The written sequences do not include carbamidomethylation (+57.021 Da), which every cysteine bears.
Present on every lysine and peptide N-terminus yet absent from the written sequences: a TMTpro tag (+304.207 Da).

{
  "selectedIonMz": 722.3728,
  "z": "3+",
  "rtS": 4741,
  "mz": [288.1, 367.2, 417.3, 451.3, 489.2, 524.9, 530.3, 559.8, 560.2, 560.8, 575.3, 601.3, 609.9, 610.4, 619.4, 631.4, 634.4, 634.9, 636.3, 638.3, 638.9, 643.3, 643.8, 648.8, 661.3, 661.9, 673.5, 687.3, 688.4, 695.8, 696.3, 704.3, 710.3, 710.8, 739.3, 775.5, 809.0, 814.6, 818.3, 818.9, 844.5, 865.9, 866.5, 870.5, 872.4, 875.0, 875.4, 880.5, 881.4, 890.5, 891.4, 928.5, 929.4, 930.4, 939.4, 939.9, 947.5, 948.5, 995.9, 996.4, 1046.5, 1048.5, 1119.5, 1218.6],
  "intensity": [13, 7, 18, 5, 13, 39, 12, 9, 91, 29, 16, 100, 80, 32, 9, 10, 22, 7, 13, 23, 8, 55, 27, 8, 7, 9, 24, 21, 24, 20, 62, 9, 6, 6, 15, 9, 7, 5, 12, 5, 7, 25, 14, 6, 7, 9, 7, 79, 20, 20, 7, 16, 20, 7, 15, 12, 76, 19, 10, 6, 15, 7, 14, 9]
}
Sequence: DTDPFPAAVGDSGTLELR [99%]
Mods: only the fixed ones; Calculated mass: 2164.0973 Da; Precursor mass error: -0.3 ppm; Matched intensity: 64%; Bonds covered: 14 of 17; Taxon: Streptomyces formicae; Precursor neutral mass: 2164.097 Da
Fragment ions:
y(2): 288.1
b(4)²⁺: 367.2
y(3): 417.3
b(7)²⁺: 524.9
y(4): 530.3
y(11)²⁺: 559.8
b(8)²⁺: 560.2
b(9)²⁺: 609.9
y(5): 631.4
y(13)-H2O²⁺: 634.4
b(3): 636.3
b(10)²⁺: 638.3
y(13)²⁺: 643.3
y(6): 688.4
b(11)²⁺: 696.3
b(12)²⁺: 739.3
y(7): 775.5
b(14)²⁺: 818.3
y(8)-H2O: 872.4
b(15)²⁺: 875.0
b(5): 880.5
b(5) iso1: 881.4
y(8): 890.5
y(8) iso1: 891.4
y(9)-H2O: 929.4
y(9)-H2O iso1: 930.4
b(16)²⁺: 939.4
y(9): 947.5
y(9) iso1: 948.5
b(17)²⁺: 995.9
y(10): 1046.5
b(7): 1048.5
b(8): 1119.5
b(9): 1218.6

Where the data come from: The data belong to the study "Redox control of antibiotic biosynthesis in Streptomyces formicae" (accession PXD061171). The specimen is from Streptomyces formicae. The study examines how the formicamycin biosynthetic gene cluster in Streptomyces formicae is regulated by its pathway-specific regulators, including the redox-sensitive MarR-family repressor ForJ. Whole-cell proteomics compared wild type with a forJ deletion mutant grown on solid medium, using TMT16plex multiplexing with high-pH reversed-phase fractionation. Conditions of this sample: material: whole-cell biomass; medium: SFM agar; time: 5 days growth. Protease: trypsin. Fragment spectra were generated by CID and measured on Orbitrap Eclipse. Low-resolution MS/MS; allow 0.5 m/z on fragment masses.